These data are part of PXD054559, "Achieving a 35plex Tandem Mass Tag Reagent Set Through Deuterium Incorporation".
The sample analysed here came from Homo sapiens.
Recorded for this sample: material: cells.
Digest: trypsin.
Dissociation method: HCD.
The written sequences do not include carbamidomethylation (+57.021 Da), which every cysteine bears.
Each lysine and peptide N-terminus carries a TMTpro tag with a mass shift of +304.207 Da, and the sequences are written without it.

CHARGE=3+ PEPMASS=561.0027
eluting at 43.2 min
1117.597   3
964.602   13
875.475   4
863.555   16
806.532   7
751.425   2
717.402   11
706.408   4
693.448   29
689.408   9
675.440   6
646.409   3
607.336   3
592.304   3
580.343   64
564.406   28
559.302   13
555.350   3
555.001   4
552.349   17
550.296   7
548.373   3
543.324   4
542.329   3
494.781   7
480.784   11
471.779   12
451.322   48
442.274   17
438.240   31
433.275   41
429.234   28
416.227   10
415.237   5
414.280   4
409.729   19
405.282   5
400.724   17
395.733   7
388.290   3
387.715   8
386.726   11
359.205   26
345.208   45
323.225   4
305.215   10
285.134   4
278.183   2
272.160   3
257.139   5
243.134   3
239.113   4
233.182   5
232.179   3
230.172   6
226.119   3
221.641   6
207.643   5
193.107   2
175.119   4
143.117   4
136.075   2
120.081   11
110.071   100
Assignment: QFHTGIEIK (confidence 99%)
PTMs: only the fixed ones
Theoretical neutral mass: 1679.9856 Da
Intensity explained: 75%
Source protein: Protein argonaute-2 (AGO2, Q9UKV8)
Organism: Homo sapiens
Precursor neutral mass: 1679.986 Da
Fragment annotation:
m/z 110.071: immonium H
m/z 120.081: immonium F
m/z 239.113: HT internal
m/z 243.134: IE internal
m/z 257.139: FH-CO internal
m/z 272.160: TGI internal
m/z 285.134: FH internal
m/z 305.215: tag ion
m/z 359.205: b3++
m/z 400.724: b4-H2O++
m/z 405.282: a1
m/z 409.729: b4++
m/z 429.234: b5-H2O++
m/z 433.275: b1
m/z 438.240: b5++
m/z 451.322: y1
m/z 494.781: b6++
m/z 542.329: y7-H2O++
m/z 550.296: b7-H2O++
m/z 552.349: a2
m/z 555.001: p-H2O+++
m/z 559.302: b7++
m/z 564.406: y2
m/z 580.343: b2
m/z 607.336: b8-NH3++
m/z 675.440: y3-H2O
m/z 689.408: a3
m/z 693.448: y3
m/z 717.402: b3
m/z 806.532: y4
m/z 863.555: y5
m/z 875.475: b5
m/z 964.602: y6
m/z 1117.597: b7